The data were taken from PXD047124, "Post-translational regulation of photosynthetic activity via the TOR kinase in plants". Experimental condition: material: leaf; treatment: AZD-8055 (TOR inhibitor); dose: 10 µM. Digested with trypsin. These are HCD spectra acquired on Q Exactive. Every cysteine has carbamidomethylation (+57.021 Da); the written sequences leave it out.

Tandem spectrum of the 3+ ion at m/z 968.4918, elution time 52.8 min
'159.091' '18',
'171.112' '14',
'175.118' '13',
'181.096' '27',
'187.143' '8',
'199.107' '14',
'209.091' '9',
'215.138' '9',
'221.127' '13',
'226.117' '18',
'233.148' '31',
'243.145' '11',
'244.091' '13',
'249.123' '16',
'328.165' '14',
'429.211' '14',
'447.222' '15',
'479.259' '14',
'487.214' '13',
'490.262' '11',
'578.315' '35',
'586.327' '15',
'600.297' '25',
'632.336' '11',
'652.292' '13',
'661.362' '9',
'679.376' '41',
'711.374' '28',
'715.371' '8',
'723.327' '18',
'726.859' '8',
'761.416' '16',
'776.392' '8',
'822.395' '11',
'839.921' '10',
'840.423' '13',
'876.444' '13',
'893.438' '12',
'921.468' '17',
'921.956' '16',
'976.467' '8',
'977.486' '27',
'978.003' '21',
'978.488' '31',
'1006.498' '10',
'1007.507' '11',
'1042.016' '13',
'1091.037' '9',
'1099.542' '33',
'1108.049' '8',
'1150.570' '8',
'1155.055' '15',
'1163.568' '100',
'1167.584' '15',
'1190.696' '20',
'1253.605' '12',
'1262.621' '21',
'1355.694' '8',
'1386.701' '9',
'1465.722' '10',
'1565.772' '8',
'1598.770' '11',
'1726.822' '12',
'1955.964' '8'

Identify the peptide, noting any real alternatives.
NKEDLPDELIFHINYLGADQPTFTL (99%)

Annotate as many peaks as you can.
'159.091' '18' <unknown>,
'171.112' '14' <internal LG>,
'175.118' '13' <unknown>,
'181.096' '27' <internal PT-H2O>,
'187.143' '8' <unknown>,
'199.107' '14' <internal PT>,
'209.091' '9' <unknown>,
'215.138' '9' <y2-H2O>,
'221.127' '13' <internal TF-CO>,
'226.117' '18' <b2-NH3>,
'233.148' '31' <y2>,
'243.145' '11' <b2>,
'244.091' '13' <internal DQ>,
'249.123' '16' <internal TF>,
'328.165' '14' <unknown>,
'429.211' '14' <unknown>,
'447.222' '15' <internal PTFT>,
'479.259' '14' <unknown>,
'487.214' '13' <b4>,
'490.262' '11' <unknown>,
'578.315' '35' <y5>,
'586.327' '15' <unknown>,
'600.297' '25' <b5>,
'632.336' '11' <unknown>,
'652.292' '13' <unknown>,
'661.362' '9' <unknown>,
'679.376' '41' <unknown>,
'711.374' '28' <unknown>,
'715.371' '8' <unknown>,
'723.327' '18' <unknown>,
'726.859' '8' <unknown>,
'761.416' '16' <unknown>,
'776.392' '8' <unknown>,
'822.395' '11' <unknown>,
'839.921' '10' <b14(2+)>,
'840.423' '13' <b14(2+) 13C>,
'876.444' '13' <unknown>,
'893.438' '12' <unknown>,
'921.468' '17' <b15(2+)>,
'921.956' '16' <unknown>,
'976.467' '8' <unknown>,
'977.486' '27' <unknown>,
'978.003' '21' <b16(2+)>,
'978.488' '31' <unknown>,
'1006.498' '10' <b17(2+)>,
'1007.507' '11' <unknown>,
'1042.016' '13' <b18(2+)>,
'1091.037' '9' <b19-NH3(2+)>,
'1099.542' '33' <b19(2+)>,
'1108.049' '8' <unknown>,
'1150.570' '8' <b10-NH3>,
'1155.055' '15' <b20-NH3(2+)>,
'1163.568' '100' <b20(2+)>,
'1167.584' '15' <b10>,
'1190.696' '20' <unknown>,
'1253.605' '12' <b22-H2O(2+)>,
'1262.621' '21' <b22(2+)>,
'1355.694' '8' <unknown>,
'1386.701' '9' <b24(2+)>,
'1465.722' '10' <unknown>,
'1565.772' '8' <unknown>,
'1598.770' '11' <unknown>,
'1726.822' '12' <unknown>,
'1955.964' '8' <unknown>

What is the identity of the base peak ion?
For m/z 1163.568, the assignment is b20(2+): the first 20 residues (NKEDLPDELIFHINYLGADQ), charge 2+.

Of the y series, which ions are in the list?
y2 and y5.

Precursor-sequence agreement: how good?
The theoretical m/z is 968.4869, which gives an error of +5.1 ppm.